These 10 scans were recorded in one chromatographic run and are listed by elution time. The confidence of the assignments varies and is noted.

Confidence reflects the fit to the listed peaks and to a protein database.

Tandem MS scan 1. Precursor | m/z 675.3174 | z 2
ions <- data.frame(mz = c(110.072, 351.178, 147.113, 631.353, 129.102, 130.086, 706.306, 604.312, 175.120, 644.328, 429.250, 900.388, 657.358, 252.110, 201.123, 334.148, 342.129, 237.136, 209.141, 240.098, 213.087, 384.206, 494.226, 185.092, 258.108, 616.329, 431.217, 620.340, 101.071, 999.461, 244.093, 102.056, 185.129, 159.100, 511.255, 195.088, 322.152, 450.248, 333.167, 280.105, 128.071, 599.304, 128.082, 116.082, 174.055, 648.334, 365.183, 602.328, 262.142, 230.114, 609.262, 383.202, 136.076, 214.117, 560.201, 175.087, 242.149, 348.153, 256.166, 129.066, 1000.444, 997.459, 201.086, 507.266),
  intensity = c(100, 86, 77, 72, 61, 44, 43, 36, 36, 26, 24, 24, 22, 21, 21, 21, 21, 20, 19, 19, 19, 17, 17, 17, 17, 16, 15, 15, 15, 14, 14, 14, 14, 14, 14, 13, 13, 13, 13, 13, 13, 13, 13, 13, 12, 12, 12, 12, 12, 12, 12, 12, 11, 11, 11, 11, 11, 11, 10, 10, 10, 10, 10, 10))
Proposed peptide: VNHVGHPDEW(diox)K
ID confidence: fairly high
Matched peaks:
  102.056 imm(E)
  110.072 imm(H)
  129.102 y1-H2O
  130.086 y1-NH3
  147.113 y1
  214.117 b2
  333.167 b3-H2O
  334.148 b3-NH3
  342.129 PDE internal
  348.153 y2-NH3
  351.178 b3
  365.183 y2
  431.217 HVGH internal
  450.248 b4
  494.226 y3
  507.266 b5
  560.201 PDEW(diox) internal
  616.329 a6
  644.328 b6
  706.306 y5
  900.388 y7
  999.461 y8

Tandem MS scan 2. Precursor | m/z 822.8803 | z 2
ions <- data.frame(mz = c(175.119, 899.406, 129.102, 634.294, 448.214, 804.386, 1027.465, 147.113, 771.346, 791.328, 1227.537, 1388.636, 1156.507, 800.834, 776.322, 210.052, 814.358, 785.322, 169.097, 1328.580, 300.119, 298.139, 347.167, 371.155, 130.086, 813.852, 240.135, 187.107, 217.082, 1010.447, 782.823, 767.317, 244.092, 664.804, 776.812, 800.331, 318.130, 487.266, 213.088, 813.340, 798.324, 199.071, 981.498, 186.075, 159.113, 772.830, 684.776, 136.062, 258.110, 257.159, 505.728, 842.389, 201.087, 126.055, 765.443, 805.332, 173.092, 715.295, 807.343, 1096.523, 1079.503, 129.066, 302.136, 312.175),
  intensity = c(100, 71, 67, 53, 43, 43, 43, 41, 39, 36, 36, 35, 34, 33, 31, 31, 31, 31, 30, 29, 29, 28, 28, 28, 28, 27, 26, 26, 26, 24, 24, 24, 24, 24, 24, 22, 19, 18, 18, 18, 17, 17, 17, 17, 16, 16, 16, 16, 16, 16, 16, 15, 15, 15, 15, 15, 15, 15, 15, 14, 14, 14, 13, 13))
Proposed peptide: VSETAEQGAHWTGDR isolated at M+1
ID confidence: high
Matched peaks:
  129.066 GA internal
  159.113 a2
  169.097 b2-H2O
  173.092 TA internal
  175.119 y1
  187.107 b2
  199.071 SE-H2O internal
  201.087 AE internal
  217.082 SE internal
  298.139 b3-H2O
  300.119 SET-H2O internal
  302.136 ETA internal
  318.130 SET internal
  347.167 y3
  448.214 y4
  505.728 b10^2+
  634.294 y5
  664.804 y12^2+
  771.346 y6
  772.830 y14^2+
  785.322 b8-NH3
  813.852 prec-NH3^2+
  814.358 prec-NH3^2+ 13C
  842.389 y7
  899.406 y8
  1010.447 b10
  1027.465 y9
  1156.507 y10
  1227.537 y11
  1328.580 y12

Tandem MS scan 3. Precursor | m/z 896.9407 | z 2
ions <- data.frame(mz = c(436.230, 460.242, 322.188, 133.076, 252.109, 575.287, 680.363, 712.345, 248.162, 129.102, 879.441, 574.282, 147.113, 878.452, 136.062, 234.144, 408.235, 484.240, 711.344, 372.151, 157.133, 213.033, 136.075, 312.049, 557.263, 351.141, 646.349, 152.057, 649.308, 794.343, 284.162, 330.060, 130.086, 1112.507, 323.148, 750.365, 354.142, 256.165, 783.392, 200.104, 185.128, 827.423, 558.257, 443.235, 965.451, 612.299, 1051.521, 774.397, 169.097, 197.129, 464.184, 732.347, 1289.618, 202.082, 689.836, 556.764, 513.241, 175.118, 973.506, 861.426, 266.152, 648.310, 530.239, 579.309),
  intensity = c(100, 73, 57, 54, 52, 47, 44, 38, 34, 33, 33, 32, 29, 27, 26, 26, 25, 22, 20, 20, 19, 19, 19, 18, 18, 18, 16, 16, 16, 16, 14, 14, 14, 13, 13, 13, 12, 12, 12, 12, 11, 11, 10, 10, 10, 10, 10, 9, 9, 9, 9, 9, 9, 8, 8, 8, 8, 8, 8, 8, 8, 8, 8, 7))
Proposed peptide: SNSTLHTSHFPVSYSK isolated at M+1
ID confidence: high
Matched peaks:
  129.102 y1-H2O
  130.086 y1-NH3
  136.075 imm(Y)
  147.113 y1
  202.082 b2
  234.144 y2
  372.151 b4-H2O
  484.240 y4
  556.764 b10^2+
  557.263 b10^2+ 13C
  680.363 y6
  689.836 b13-NH3^2+
  827.423 y7
  965.451 b9
  1051.521 y9
  1112.507 b10
  1289.618 y11

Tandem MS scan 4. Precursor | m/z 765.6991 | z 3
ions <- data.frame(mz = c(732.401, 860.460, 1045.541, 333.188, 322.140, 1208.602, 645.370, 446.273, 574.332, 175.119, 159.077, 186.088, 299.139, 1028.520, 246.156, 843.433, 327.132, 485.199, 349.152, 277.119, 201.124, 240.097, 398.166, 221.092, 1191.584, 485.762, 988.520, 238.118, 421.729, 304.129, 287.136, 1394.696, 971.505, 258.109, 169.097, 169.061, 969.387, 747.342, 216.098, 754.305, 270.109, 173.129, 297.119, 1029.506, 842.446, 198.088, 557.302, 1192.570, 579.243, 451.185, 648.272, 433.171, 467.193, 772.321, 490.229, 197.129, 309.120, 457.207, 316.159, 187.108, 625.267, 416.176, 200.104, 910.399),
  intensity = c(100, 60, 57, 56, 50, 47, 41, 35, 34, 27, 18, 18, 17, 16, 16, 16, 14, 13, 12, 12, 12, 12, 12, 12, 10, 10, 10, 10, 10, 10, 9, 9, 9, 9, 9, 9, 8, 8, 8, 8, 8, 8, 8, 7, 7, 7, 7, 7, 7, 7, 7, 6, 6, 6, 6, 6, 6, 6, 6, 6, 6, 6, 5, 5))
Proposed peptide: SAYYGTEQSVYGQQSAQISAR isolated at M+1
ID confidence: high
Matched peaks:
  159.077 b2
  169.097 SV-H2O internal
  173.129 IS-CO internal
  175.119 y1
  186.088 GQ internal
  187.108 SV internal
  198.088 QS-H2O internal
  200.104 AQ internal
  201.124 IS internal
  216.098 QS internal
  221.092 YG internal
  240.097 EQ-H2O internal
  246.156 y2
  258.109 EQ internal
  287.136 QSA internal
  299.139 YY-CO internal
  304.129 b3-H2O
  316.159 y3-NH3
  322.140 b3
  327.132 YY internal
  333.188 y3
  349.152 YGQ internal
  416.176 GTEQ internal
  421.729 y8-H2O^2+
  446.273 y4
  451.185 YGTE internal
  457.207 a4
  467.193 b4-H2O
  485.199 b4
  485.762 y9-H2O^2+
  557.302 y5-NH3
  574.332 y5
  625.267 b6-H2O
  645.370 y6
  732.401 y7
  754.305 b7-H2O
  772.321 b7
  842.446 y8-H2O
  843.433 y8-NH3
  860.460 y8
  969.387 b9-H2O
  988.520 y9
  1028.520 y10-NH3
  1045.541 y10
  1191.584 y11-NH3
  1208.602 y11
  1394.696 y13

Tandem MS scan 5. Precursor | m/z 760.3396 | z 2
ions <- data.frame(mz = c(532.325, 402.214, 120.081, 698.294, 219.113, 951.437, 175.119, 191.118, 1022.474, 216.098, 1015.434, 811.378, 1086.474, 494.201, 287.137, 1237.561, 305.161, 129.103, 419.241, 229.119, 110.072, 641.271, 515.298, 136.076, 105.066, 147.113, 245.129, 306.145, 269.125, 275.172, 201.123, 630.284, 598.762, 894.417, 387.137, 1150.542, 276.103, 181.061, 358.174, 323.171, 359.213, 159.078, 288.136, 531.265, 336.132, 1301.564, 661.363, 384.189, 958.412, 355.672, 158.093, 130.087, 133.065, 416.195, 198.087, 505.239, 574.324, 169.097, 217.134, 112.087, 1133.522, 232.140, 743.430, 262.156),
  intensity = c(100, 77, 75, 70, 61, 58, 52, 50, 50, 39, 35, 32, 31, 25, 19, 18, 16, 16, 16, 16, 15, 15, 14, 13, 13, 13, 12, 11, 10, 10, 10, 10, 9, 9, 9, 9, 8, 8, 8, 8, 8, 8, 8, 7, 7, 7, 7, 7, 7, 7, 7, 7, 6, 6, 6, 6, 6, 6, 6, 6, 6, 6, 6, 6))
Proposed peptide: not identified

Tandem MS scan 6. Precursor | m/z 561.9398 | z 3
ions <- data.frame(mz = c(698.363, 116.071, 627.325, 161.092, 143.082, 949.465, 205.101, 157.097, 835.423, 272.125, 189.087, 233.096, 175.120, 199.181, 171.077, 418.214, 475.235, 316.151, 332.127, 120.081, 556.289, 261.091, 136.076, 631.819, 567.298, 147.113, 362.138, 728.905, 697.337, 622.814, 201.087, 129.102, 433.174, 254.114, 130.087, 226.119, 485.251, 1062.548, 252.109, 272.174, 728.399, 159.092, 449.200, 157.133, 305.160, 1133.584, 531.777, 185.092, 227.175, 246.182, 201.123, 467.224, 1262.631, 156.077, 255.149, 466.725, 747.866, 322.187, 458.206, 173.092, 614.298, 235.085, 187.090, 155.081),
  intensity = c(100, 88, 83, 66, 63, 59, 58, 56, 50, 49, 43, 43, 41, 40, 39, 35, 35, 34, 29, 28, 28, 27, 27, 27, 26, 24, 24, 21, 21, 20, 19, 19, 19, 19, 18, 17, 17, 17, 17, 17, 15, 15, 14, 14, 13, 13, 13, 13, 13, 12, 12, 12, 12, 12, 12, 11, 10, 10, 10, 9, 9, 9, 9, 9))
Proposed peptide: STTMEAINHAAAYFR isolated at M+1
ID confidence: high
Matched peaks:
  120.081 imm(F)
  136.076 imm(Y)
  143.082 AA internal
  161.092 a2
  171.077 b2-H2O
  173.092 EA-CO internal
  175.120 y1
  189.087 b2
  201.087 EA internal
  205.101 TM-CO internal
  233.096 TM internal
  252.109 NH internal
  261.091 ME internal
  272.125 b3-H2O
  305.160 y2-NH3
  322.187 y2
  332.127 MEA internal
  362.138 TME internal
  418.214 y7^2+
  433.174 TMEA internal
  466.725 y8-NH3^2+
  467.224 y8-NH3^2+ 13C
  475.235 y8^2+
  485.251 y3
  531.777 y9^2+
  556.289 y4
  567.298 y10^2+
  622.814 y11-H2O^2+
  627.325 y5
  631.819 y11^2+
  697.337 y12^2+
  698.363 y6
  747.866 y13^2+
  835.423 y7
  949.465 y8
  1062.548 y9
  1133.584 y10
  1262.631 y11

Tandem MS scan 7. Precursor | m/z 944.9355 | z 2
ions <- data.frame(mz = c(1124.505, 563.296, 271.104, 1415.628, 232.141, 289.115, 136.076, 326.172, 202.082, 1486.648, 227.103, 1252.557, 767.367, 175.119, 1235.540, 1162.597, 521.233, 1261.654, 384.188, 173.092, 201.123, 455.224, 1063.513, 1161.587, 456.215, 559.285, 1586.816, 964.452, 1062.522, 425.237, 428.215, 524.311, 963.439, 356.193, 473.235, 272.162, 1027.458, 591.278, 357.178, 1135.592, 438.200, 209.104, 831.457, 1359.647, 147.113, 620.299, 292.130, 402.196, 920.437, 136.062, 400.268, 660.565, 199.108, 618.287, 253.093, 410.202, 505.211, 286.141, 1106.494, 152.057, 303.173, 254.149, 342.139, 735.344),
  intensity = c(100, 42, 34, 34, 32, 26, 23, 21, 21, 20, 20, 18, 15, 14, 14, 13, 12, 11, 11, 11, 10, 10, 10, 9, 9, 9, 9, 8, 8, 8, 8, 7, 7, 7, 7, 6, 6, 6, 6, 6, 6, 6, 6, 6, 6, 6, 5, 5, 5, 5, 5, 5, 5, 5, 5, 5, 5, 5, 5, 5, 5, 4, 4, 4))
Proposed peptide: SNSLAYQPMEFVSSDGR isolated at M+1
ID confidence: high
Matched peaks:
  136.076 imm(Y)
  175.119 y1
  201.123 SL internal
  202.082 b2
  232.141 y2
  254.149 SLA-H2O internal
  271.104 b3-H2O
  272.162 SLA internal
  289.115 b3
  292.130 YQ internal
  384.188 b4-H2O
  402.196 b4
  455.224 b5-H2O
  456.215 b5-NH3
  473.235 b5
  505.211 PMEF internal
  521.233 y5
  618.287 b6-H2O
  620.299 y6
  767.367 y7
  1027.458 y9
  1106.494 y10-H2O
  1124.505 y10
  1235.540 y11-NH3
  1252.557 y11
  1415.628 y12
  1486.648 y13

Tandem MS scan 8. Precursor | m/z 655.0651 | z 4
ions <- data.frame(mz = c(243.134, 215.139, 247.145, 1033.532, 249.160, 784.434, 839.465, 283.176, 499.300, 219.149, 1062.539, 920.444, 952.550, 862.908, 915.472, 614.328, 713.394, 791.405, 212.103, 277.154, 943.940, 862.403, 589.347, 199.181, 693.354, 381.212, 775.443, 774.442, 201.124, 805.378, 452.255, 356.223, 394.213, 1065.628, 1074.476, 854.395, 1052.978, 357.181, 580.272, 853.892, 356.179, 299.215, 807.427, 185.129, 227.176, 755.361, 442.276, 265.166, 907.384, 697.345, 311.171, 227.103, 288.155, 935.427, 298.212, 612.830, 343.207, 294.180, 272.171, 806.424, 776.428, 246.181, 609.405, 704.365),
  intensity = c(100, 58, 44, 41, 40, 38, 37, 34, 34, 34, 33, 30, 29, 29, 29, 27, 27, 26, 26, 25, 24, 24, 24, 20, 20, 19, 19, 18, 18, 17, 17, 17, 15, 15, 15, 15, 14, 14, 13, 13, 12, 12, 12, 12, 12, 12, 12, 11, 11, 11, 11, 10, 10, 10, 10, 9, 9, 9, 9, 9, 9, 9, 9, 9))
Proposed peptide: GPGVSLSMYNTDDSIRDFAHASFK isolated at M+2
ID confidence: fairly high
Matched peaks:
  212.103 b3
  277.154 y2-NH3
  283.176 a4
  294.180 y2
  311.171 b4
  381.212 y3
  452.255 y4
  697.345 y12^2+
  805.378 y14^2+
  807.427 y7
  853.892 y15-NH3^2+
  854.395 y15-NH3^2+ 13C
  862.403 y15^2+
  862.908 y15^2+ 13C
  935.427 y16-NH3^2+
  943.940 y16^2+
  1052.978 y18^2+

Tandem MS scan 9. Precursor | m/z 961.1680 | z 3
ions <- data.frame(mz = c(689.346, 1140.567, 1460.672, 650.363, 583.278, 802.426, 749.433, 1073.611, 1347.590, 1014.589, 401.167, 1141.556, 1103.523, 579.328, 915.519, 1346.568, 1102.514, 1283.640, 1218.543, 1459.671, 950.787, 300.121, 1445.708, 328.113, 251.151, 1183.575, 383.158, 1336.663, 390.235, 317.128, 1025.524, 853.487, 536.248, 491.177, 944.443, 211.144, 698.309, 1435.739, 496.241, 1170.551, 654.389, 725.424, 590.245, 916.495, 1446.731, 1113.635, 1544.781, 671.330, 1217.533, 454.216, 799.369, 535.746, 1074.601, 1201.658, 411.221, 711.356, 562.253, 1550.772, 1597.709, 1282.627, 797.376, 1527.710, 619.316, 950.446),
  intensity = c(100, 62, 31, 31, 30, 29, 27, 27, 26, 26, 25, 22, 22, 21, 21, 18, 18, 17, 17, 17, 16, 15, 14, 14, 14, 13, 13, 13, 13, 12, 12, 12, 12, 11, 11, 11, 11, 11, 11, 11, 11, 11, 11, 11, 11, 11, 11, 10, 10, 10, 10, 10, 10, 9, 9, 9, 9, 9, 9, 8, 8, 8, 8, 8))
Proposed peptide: LREALAAQGDDPVVDEQNPIVAGYLAR isolated at M+1
ID confidence: high
Matched peaks:
  328.113 DDP internal
  411.221 DPVV internal
  579.328 y5
  619.316 b12^2+
  650.363 y6
  654.389 b6
  725.424 b7
  749.433 y7
  853.487 b8
  1025.524 b10
  1073.611 y10
  1140.567 b11
  1201.658 y11
  1336.663 b13
  1435.739 b14
  1445.708 y13
  1544.781 y14
  1550.772 b15

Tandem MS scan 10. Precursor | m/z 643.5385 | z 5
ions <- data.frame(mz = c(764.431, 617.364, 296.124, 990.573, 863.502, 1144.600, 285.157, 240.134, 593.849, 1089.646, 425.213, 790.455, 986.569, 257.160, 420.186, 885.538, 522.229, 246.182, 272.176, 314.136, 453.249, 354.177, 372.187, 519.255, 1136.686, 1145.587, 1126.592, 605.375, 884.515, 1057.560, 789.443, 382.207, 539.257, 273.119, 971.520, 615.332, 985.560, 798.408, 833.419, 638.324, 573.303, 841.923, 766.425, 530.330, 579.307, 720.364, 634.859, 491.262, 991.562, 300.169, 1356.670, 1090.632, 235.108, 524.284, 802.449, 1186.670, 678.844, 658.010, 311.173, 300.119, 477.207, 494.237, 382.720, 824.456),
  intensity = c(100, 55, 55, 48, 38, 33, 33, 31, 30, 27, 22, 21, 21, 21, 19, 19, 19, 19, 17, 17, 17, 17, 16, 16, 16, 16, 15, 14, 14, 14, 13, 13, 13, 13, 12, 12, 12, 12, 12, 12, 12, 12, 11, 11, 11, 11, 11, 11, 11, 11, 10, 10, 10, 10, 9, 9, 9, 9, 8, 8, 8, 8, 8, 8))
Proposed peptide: AAAAPAANANPEELRLTFASPDTAVFSNAVVK
ID confidence: fairly high
Matched peaks:
  240.134 AAP internal
  246.182 y2
  257.160 a4
  273.119 SNA internal
  285.157 b4
  296.124 PDT-H2O internal
  300.119 SPD internal
  311.173 AAAP internal
  314.136 PDT internal
  354.177 PAAN internal
  372.187 SNAV internal
  382.207 b5
  382.720 y7^2+
  420.186 FSNA internal
  425.213 PAANA internal
  453.249 b6
  524.284 b7
  530.330 y5
  539.257 PAANAN internal
  615.332 y12-H2O^2+
  617.364 y6
  638.324 b8
  764.431 y7
  863.502 y8

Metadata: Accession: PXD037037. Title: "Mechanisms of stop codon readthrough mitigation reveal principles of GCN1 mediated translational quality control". Organisms in this study: Caenorhabditis elegans and Homo sapiens. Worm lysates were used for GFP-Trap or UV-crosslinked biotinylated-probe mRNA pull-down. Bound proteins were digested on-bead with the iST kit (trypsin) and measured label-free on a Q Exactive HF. Digestion protease: trypsin. Setup: Q Exactive HF, HCD.